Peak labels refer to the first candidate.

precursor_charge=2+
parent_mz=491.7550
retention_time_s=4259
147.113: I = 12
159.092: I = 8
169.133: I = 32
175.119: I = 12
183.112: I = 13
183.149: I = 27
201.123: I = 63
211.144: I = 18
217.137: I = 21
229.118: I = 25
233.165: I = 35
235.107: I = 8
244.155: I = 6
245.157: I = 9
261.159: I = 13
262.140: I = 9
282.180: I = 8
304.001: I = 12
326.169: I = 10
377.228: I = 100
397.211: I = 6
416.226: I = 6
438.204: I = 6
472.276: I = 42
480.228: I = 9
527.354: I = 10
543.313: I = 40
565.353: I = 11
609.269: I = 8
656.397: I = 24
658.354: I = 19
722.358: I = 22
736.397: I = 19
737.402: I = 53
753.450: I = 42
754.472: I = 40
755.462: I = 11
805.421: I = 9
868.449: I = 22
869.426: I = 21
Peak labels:
mz,ion
147.113,y1
480.228,y3
609.269,y4
722.358,y5
869.426,y6
261.159,b2
416.226,y3-64
658.354,y5-64
805.421,y6-64
233.165,a2
159.092,imm W
Proposed sequence: IFIEWM(+15.99)K
Match confidence: high, 90%
Also possible: none found
PTMs: oxidation on M6
Precursor mass error: -4.0 ppm
Explained intensity: 19%
Backbone bonds with an ion: 5 of 6
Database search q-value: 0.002
Protein match: Propionate--CoA ligase (ACSS2, A0A3Q1MB37)
Position in protein: 169-175
Protein's organism: Bos taurus
Neutral mass: 981.495 Da
Stretches of unproven order: W5-M6
Likely also present: IDPLAPLDK/2 at m/z 491.28, with b2 229.118, y2 262.140, b3 326.169, y4 472.276, y5 543.313, y6 656.397, y7 753.450

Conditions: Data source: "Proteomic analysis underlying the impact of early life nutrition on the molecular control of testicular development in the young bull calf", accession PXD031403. Origin (species): Bos taurus. Proteins were digested with trypsin. Spectra were acquired by HCD fragmentation; the instrument was Q Exactive.